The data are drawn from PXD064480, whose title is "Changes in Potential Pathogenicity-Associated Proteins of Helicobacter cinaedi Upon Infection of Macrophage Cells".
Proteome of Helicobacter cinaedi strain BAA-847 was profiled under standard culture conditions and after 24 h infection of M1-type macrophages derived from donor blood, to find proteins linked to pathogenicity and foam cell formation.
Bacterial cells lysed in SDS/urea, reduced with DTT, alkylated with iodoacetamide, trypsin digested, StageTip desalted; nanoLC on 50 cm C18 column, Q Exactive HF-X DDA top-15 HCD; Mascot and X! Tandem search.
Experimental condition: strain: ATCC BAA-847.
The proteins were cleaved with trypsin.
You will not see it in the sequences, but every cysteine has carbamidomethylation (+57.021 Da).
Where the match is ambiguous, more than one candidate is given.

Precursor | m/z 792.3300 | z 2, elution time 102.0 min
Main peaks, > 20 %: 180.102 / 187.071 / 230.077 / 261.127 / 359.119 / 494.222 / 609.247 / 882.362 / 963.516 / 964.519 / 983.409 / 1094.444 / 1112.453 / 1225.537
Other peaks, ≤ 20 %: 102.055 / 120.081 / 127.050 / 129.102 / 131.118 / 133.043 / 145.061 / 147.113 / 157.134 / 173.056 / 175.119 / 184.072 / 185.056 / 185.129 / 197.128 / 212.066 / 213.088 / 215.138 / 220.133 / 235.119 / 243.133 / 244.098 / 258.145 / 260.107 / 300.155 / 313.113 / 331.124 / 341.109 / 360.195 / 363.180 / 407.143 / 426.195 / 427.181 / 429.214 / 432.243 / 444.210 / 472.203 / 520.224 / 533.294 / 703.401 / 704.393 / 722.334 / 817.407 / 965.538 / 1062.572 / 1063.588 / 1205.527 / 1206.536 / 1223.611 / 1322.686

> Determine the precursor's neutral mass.
M = (m/z − 1.00728) × 2 = 1582.645 Da.

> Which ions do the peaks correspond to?
102.055 imm. E
133.043 imm. C(cam)
145.061 a2
173.056 b2
175.119 y1
187.071 internal GE
212.066 b3-H2O
215.138 internal EI-CO
230.077 b3
243.133 internal EI
300.155 internal GEI
331.124 a4
341.109 b4-H2O
359.119 b4
363.180 y3
444.210 a5
472.203 b5
494.222 y4
609.247 y5
722.334 y6
882.362 y7
983.409 y8
1094.444 y9-H2O
1112.453 y9
1225.537 y10

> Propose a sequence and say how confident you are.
{"N(+0.98)GGEIETCLDMGMR": "confident"}

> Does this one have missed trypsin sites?
It has none.

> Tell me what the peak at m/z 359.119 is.
m/z 359.119 is assigned as b4, that is, the first 4 residues (NGGE), charge 1+.

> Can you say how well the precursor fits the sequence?
The mass error is +1.8 ppm, as the calculated m/z is 792.3286.

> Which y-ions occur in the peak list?
y1, y3, y4, y5, y6, y7, y8, y9 and y10.